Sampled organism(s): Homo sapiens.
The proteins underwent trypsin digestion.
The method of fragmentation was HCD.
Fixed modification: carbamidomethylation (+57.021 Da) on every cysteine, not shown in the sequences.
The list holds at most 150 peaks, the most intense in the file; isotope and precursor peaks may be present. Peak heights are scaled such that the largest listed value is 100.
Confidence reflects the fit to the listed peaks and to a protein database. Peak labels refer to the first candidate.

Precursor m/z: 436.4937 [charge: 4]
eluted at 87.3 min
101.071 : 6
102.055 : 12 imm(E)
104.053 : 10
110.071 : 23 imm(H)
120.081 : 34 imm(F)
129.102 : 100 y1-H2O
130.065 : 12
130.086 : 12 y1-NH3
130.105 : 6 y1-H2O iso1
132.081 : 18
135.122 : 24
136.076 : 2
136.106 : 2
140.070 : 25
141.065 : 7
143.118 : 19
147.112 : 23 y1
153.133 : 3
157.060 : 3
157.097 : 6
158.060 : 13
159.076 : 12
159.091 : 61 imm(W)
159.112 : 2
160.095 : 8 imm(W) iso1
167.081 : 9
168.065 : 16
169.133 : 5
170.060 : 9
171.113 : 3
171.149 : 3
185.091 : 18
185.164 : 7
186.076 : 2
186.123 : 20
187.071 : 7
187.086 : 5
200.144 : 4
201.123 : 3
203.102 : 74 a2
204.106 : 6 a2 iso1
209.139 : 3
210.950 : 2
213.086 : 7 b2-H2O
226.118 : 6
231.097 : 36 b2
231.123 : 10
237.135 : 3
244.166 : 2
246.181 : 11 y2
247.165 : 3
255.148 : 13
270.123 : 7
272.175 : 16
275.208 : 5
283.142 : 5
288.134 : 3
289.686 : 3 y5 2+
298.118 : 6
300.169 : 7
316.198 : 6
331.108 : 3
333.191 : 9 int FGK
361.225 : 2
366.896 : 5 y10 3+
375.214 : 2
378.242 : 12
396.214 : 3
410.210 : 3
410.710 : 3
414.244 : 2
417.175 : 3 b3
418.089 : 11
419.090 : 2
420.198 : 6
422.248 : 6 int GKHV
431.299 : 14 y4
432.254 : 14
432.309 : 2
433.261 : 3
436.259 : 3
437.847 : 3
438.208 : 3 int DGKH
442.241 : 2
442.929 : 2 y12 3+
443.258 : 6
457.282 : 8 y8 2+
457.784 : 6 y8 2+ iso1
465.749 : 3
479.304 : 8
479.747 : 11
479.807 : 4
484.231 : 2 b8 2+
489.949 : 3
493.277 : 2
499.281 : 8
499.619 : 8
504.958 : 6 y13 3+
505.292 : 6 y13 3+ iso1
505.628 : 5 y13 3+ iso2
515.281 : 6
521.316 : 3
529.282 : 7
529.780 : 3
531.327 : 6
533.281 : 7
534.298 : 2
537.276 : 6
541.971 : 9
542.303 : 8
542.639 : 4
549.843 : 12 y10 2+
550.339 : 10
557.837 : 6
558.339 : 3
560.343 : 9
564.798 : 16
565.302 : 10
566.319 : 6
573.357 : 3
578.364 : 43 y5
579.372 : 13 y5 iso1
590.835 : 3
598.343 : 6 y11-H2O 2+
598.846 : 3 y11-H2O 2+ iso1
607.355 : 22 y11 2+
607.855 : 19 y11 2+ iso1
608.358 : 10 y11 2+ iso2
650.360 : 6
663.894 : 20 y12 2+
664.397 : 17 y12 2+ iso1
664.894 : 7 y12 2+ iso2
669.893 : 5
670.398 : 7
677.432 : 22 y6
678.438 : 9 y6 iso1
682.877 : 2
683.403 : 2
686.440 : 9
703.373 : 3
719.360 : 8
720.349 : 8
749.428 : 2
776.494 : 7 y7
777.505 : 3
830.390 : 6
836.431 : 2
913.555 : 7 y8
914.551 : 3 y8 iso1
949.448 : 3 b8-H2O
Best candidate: TEWLDGKHVVFGKVK
Estimated confidence: 99%
Modified residues: none; Formula: C82H127N21O21; Calculated mass: 1741.9515 Da; Precursor error: -3.3 ppm; Share of listed intensity explained: 51%; Bond coverage: 11 of 14; Residues whose order the peaks leave open: T1-E2, G6-K7, G12-K13